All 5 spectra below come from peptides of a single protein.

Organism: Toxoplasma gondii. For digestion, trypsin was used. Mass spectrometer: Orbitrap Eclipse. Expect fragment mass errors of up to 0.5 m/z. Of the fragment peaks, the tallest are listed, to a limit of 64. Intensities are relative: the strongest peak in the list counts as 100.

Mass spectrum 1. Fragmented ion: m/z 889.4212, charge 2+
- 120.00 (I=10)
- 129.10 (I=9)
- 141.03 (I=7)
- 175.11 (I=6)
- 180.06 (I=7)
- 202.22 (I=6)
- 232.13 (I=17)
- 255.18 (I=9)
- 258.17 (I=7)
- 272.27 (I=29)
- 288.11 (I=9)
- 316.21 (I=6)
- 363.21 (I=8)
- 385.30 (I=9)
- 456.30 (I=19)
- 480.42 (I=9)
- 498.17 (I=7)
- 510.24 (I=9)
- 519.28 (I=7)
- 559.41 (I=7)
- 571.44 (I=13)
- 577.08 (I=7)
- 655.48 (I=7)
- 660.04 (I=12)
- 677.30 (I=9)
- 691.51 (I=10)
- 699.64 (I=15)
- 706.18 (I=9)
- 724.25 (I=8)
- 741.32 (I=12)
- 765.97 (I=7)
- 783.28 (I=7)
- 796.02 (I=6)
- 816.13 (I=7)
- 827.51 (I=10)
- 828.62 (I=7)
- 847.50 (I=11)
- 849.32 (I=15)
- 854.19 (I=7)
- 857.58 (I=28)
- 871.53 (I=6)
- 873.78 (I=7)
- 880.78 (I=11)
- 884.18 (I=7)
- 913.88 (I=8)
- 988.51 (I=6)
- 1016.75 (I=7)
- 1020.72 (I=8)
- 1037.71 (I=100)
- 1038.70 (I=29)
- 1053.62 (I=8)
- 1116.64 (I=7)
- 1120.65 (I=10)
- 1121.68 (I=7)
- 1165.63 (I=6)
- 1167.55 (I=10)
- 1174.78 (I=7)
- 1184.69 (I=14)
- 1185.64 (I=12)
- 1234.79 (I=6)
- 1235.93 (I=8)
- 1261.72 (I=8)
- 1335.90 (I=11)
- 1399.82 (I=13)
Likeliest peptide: AC(cam)FTNM(ox)PLQQDALPR
ID confidence: very strong
Matched peaks:
175.11 y1
232.13 b2
255.18 y2-17
272.27 y2
385.30 y3
456.30 y4
480.42 b4
519.28 y9(2+)
571.44 y5
691.51 y12-18(2+)
724.25 b6-17
741.32 b6
827.51 y7
854.19 y14(2+)
880.78 precursor-18(2+)
1020.72 y9-17
1037.71 y9
1038.70 y9 iso1
1184.69 y10
1185.64 y10 iso1
1399.82 y12

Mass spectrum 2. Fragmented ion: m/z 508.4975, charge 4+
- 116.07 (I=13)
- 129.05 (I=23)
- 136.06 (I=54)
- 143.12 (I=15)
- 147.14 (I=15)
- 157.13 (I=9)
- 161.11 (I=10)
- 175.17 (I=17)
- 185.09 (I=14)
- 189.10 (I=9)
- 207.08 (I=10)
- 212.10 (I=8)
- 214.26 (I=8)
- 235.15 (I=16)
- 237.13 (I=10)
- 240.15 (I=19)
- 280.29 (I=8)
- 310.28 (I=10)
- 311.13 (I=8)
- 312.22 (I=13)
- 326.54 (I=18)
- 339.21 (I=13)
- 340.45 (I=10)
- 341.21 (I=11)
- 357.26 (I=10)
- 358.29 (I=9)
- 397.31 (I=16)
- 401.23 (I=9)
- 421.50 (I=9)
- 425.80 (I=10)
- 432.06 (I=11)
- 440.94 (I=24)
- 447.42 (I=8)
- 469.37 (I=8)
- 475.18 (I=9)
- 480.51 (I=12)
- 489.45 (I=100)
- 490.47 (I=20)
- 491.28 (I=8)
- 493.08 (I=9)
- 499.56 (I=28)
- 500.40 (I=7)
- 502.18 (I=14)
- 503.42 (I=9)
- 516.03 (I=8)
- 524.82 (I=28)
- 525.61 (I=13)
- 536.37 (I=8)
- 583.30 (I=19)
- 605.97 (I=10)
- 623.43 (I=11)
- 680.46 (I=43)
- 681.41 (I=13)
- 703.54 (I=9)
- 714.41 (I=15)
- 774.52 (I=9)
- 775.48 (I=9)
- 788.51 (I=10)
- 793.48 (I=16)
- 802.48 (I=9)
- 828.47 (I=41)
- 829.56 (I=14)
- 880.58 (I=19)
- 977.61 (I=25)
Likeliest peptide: EQVYAQTYAPSLGSSHHR
ID confidence: very strong
Matched peaks:
136.06 Imm-Y
175.17 y1
312.22 y2 or y5(2+)
357.26 b3
397.31 y7(2+)
440.94 y8(2+)
489.45 y9(2+)
524.82 y10(2+)
536.37 y4
623.43 y5
680.46 y6
681.41 y6 iso1
793.48 y7
802.48 b7-18
880.58 y8
977.61 y9

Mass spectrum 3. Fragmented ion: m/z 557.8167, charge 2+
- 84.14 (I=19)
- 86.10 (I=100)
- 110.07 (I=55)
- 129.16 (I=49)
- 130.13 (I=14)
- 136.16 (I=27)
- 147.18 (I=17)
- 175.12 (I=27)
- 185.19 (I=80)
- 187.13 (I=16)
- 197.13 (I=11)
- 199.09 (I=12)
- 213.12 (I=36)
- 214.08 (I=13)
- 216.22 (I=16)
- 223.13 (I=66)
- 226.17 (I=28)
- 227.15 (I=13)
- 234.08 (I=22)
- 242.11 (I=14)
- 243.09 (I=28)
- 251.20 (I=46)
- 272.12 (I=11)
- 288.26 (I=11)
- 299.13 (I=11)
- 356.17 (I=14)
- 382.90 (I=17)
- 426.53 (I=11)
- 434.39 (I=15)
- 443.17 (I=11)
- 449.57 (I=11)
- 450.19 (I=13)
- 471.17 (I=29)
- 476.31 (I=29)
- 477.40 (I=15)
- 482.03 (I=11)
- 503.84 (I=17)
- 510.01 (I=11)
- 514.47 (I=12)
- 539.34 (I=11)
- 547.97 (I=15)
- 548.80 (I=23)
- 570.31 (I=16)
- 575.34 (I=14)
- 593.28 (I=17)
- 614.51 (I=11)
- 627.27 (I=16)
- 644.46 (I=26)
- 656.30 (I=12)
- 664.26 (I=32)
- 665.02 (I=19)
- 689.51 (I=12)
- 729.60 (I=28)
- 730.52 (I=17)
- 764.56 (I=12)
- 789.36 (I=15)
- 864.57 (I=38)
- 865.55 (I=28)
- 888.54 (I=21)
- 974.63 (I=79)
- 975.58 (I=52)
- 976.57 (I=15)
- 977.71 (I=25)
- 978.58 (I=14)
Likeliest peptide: HIGYPLTVSK
ID confidence: very strong
Matched peaks:
86.10 Imm-L/I
129.16 y1-18
136.16 Imm-Y
147.18 y1
216.22 y2-18
223.13 a2
234.08 y2
251.20 b2
434.39 y4
471.17 b4
548.80 precursor-18(2+)
644.46 y6
864.57 y8
977.71 y9
978.58 y9 iso1

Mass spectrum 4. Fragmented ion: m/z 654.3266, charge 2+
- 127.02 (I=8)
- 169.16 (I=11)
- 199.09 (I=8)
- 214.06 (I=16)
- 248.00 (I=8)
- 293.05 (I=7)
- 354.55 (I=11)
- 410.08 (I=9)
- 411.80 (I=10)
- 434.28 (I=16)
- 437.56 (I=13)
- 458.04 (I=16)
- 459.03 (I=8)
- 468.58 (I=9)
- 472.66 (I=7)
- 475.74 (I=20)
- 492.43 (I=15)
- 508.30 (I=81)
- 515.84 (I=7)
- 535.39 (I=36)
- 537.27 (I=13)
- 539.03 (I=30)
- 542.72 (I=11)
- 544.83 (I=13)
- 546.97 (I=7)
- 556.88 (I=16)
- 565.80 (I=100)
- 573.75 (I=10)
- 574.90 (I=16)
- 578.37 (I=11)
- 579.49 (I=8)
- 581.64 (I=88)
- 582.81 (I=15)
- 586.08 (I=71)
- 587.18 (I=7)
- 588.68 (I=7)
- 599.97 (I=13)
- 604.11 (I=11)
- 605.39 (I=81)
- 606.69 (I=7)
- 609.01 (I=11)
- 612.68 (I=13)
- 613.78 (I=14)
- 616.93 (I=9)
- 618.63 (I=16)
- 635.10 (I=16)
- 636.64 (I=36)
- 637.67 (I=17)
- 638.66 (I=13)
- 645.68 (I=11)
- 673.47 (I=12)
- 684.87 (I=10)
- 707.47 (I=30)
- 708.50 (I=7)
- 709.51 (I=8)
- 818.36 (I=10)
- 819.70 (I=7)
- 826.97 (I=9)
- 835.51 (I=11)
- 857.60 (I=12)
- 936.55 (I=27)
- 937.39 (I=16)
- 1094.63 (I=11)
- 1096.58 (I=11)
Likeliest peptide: VNGTTQATTGETK
ID confidence: very strong
Matched peaks:
214.06 b2
354.55 y7(2+)
434.28 y4
535.39 y5
636.64 y6
637.67 y6 iso1
645.68 precursor-18(2+)
707.47 y7
708.50 y7 iso1
835.51 y8
936.55 y9
937.39 y9 iso1
1094.63 y11

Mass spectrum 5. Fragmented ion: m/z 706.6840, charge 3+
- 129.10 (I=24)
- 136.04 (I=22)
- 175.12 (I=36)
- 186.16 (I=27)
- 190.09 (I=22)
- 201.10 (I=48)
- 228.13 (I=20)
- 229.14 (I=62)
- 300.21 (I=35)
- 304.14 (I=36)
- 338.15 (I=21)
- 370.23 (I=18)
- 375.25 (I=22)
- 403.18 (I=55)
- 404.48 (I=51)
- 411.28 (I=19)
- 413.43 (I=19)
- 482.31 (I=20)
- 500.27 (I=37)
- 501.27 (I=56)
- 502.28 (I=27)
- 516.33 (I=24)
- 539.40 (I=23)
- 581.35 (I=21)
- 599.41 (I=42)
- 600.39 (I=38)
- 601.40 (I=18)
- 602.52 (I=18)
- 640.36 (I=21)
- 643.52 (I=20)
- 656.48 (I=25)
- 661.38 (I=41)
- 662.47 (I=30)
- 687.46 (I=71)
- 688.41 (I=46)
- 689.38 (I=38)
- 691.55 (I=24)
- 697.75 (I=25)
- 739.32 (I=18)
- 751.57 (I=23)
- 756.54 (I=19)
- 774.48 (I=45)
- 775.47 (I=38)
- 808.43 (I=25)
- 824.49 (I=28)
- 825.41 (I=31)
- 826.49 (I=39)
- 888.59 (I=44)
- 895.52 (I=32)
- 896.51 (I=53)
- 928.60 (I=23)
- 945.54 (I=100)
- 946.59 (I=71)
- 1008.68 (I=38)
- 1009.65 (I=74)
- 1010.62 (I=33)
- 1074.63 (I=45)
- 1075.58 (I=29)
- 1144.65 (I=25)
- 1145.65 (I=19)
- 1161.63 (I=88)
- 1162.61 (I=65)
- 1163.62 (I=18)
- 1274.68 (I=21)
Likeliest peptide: VEASLVGSTLSEGNSSVYYR
ID confidence: very strong
Matched peaks:
136.04 Imm-Y
175.12 y1
201.10 a2
229.14 b2
300.21 b3
338.15 y2
482.31 b5-18
500.27 b5
501.27 y3
581.35 y10(2+) or b6-18
599.41 b6
600.39 y4
601.40 y4 iso1
656.48 b7
687.46 y5
756.54 y6-18
774.48 y6
826.49 b9-18
888.59 y7
945.54 y8
946.59 y8 iso1
1074.63 y9
1075.58 y9 iso1
1161.63 y10
1162.61 y10 iso1
1274.68 y11

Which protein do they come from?
Uncharacterized protein (TGME49_272520, S8F506).

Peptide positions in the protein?
ACFTNMPLQQDALPR (70-84), EQVYAQTYAPSLGSSHHR (92-109), HIGYPLTVSK (205-214), VEASLVGSTLSEGNSSVYYR (323-342), VNGTTQATTGETK (343-355).

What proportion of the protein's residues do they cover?
Out of 401 residues, 76; that is 19%.